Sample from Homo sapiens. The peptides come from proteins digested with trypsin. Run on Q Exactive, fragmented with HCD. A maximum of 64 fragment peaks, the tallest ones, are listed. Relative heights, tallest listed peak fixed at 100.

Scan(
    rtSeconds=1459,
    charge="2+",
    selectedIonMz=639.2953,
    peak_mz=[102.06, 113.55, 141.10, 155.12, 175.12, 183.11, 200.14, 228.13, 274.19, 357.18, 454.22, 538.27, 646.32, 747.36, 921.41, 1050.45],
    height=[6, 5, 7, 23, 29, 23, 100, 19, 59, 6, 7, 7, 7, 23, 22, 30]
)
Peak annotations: 102.06 is immonium E; 175.12 is y(1); 200.14 is a(2); 228.13 is b(2); 274.19 is y(2); 357.18 is b(3); 921.41 is y(7); 1050.45 is y(8)
Sequence: NLEEMEEEVR, low
Observed mass: 1276.576 Da